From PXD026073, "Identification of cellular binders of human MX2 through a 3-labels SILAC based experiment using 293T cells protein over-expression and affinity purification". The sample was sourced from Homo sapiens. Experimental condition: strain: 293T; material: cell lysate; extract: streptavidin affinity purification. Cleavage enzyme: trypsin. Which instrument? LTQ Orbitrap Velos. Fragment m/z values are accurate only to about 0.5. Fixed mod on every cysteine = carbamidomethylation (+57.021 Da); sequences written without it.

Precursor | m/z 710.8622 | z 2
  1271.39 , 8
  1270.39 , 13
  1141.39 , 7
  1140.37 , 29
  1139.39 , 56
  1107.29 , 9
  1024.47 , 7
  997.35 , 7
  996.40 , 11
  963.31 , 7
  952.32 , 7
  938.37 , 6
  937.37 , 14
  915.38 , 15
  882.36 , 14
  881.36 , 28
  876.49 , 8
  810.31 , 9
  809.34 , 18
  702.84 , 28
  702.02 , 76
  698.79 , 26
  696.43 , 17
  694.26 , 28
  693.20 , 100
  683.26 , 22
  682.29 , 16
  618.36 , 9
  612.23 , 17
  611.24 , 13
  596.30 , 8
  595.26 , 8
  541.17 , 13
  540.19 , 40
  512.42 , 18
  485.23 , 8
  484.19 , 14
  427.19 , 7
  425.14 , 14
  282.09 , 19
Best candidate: R[Label:13C(6)]FDDAVVQSDMK[Label:2H(4)]
Confidence in the match: near certain
Formula: C53[13C]6H91[2H]4N17O21S
Calculated monoisotopic mass: 1419.7062 Da
Precursor error: +2.6 ppm
Explained intensity: 71%
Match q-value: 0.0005
Organism: Homo sapiens
Order taken from the database: R1-D3
Assigned peaks: 282.09 (y2 or a2) | 425.14 (b3) | 484.19 (y4) | 540.19 (b4) | 541.17 (b4 M+1) | 595.26 (y5-NH3) | 611.24 (b5) | 612.23 (y5) | 682.29 (a6) | 693.20 (b6-NH3) | 702.02 (precursor-H2O(2+)) | 809.34 (b7) | 810.31 (y7) | 881.36 (y8) | 882.36 (y8 M+1) | 937.37 (b8) | 938.37 (b8 M+1) | 996.40 (y9) | 997.35 (y9 M+1) | 1024.47 (b9) | 1139.39 (b10) | 1140.37 (b10 M+1) | 1270.39 (b11) | 1271.39 (b11 M+1)